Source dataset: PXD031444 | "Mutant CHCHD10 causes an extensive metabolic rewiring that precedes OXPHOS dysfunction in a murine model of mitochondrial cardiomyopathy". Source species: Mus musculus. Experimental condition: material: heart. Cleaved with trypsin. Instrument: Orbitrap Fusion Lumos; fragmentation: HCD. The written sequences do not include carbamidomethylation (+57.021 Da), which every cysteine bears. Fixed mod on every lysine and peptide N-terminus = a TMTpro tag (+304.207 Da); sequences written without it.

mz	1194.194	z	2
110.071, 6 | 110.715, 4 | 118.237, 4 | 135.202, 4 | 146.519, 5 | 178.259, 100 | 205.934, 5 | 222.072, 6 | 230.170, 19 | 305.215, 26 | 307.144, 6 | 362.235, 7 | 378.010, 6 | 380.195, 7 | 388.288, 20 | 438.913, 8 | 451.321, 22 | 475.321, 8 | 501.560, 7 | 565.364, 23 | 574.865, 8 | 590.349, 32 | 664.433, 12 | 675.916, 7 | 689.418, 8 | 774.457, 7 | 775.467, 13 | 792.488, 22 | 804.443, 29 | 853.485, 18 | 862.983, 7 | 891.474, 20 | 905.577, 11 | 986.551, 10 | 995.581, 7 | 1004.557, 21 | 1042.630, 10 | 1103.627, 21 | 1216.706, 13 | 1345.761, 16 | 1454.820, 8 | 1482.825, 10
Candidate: GLDVDSLVIEHIQVNK
Assignment confidence: high
Modified residues: only the fixed ones; Matched intensity: 62%; Bond coverage: 15 of 15; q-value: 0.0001; Source protein: Large ribosomal subunit protein uL22 (Rpl17, Q9CPR4); Organism: Mus musculus; Measured neutral mass: 2386.373 Da; Order not shown by the fragments: none
What each peak is: Imm-H = 110.071, intact tag = 305.215, b(1) = 362.235, internal IEH = 380.195, y(1) = 451.321, b(2) = 475.321, y(2) = 565.364, b(3) = 590.349, y(3) = 664.433, b(4) = 689.418, y(4)-NH3 = 775.467, y(4) = 792.488, b(5) = 804.443, b(13)-H2O 2+ = 853.485, b(6) = 891.474, y(5) = 905.577, b(7)-H2O = 986.551, b(7) = 1004.557, y(6) = 1042.630, b(8) = 1103.627, b(9) = 1216.706, b(10) = 1345.761, a(11) = 1454.820, b(11) = 1482.825